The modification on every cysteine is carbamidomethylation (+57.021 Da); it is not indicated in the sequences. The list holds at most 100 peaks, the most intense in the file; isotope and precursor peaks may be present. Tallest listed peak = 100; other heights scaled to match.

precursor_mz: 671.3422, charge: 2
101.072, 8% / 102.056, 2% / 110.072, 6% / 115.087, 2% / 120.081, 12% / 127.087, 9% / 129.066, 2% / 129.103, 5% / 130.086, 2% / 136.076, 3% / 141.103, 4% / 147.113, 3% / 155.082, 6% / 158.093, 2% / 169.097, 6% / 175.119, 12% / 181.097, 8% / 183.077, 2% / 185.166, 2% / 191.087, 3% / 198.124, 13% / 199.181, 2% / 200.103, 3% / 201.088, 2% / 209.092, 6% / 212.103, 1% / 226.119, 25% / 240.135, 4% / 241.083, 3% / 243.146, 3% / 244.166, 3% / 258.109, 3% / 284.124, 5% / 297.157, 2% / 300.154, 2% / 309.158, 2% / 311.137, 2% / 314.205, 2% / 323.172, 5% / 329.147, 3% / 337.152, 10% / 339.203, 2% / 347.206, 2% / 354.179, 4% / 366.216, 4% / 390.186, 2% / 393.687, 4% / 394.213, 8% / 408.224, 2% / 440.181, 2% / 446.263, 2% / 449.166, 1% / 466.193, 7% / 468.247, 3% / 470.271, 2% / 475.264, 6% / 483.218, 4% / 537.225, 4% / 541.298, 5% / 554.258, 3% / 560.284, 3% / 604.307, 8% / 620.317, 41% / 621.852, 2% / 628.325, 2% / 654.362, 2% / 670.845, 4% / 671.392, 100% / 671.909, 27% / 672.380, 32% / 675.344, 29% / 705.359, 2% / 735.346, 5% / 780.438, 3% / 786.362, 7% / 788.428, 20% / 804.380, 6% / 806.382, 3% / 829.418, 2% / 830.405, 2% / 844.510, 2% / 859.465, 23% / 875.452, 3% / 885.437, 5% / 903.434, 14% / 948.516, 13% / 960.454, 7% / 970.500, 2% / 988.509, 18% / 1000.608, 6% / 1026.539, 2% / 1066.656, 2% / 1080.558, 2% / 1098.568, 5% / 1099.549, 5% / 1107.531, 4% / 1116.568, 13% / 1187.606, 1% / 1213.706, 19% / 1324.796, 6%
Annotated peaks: y1+ +R at 175.119; y3+ +AT at 347.206; y4+ +Q at 475.264; y5+ +E at 604.307; y6+ +A at 675.344; y7+ +I at 788.428; y8+ +A at 859.465; y9+ +E at 988.509; y10+ +Q at 1116.568; y11+ +A at 1187.606; b1+ +(+26.02)-Q at 155.082; b2+ +A at 226.119; b3+ +Q at 354.179; b4+ +E at 483.218; b5+ +A at 554.258; y1-NH3+ at 158.093; y9-H2O+ at 970.500; y10-NH3+ at 1099.549; b2-NH3+ at 209.092; b3-NH3+ at 337.152; b4-NH3+ at 466.193; a1+ at 127.087; a2+ at 198.124; internal EA-H2O at 183.077; internal AQ at 200.103; internal EA at 201.088; internal QE at 258.109; internal AQE-H2O at 311.137; internal AQE at 329.147; immonium Q at 101.072; immonium E at 102.056
Proposed sequence: (+26.02)-QAQEAIAEQATR
Reliability: 0.90
Not ruled out: n/a
Calculated monoisotopic mass: 1340.6684 Da
Cleavages seen: 10 of 11
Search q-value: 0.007
From protein: Small ribosomal subunit protein uS2 (rpsB, A0ABY3Z2H7)

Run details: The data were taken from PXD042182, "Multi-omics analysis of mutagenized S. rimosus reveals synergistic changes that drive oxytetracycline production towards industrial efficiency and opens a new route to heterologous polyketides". Organism(s): Streptomyces rimosus subsp. rimosus. Digested with trypsin. These spectra were measured on Q Exactive HF. Fragment m/z values are singly charged equivalents where a charge could be assigned, and as recorded otherwise.